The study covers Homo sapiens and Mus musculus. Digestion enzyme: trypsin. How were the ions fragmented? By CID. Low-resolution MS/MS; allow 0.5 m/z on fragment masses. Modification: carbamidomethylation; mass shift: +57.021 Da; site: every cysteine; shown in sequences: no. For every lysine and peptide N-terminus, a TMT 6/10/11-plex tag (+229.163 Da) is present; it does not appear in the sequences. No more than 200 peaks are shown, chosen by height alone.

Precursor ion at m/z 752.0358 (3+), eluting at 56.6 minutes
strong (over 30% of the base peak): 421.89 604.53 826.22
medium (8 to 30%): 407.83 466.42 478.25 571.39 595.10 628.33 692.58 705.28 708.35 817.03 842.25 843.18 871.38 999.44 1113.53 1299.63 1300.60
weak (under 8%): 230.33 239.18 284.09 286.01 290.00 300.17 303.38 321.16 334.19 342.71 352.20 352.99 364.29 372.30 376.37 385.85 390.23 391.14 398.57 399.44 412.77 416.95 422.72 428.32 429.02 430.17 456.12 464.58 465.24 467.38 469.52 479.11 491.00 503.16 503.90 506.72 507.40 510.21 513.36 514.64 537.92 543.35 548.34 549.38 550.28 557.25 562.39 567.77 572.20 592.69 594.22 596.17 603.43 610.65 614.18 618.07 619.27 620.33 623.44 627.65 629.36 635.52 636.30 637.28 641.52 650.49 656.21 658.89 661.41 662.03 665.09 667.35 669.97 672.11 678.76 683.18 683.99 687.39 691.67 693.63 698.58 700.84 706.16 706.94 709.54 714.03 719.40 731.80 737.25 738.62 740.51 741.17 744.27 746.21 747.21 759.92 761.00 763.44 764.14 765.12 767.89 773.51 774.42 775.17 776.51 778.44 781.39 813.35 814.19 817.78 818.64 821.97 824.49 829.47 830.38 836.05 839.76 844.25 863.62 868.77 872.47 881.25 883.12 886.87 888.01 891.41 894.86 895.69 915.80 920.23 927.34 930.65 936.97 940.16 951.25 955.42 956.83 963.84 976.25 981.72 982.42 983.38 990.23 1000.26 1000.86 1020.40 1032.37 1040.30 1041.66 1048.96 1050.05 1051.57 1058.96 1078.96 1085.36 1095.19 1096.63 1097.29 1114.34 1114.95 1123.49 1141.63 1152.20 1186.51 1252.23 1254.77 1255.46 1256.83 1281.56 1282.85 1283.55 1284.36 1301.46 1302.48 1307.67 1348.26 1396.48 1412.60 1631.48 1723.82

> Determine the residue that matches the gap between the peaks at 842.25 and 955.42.
Gap: 113.17 | Match: leucine or isoleucine (L/I) | Residue mass: 113.08

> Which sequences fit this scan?
* CVDTHIWNQYLEYQR - high, 99%

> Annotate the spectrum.
- 390.23: b1
- 421.89: b5^2
- 478.25: b6^2
- 571.39: b7^2
- 595.10: y4
- 596.17: y4+i
- 628.33: b8^2
- 687.39: b4-18
- 692.58: b9^2
- 705.28: b4
- 706.16: b4+i
- 706.94: y10^2
- 708.35: y5
- 709.54: y5+i
- 817.03: y12-18^2
- 826.22: y12^2
- 842.25: b5
- 843.18: b5+i
- 871.38: y6
- 872.47: y6+i
- 894.86: b12^2
- 955.42: b6
- 999.44: y7
- 1000.26: y7+i
- 1113.53: y8
- 1114.34: y8+i
- 1281.56: y9-18
- 1299.63: y9
- 1300.60: y9+i
- 1412.60: y10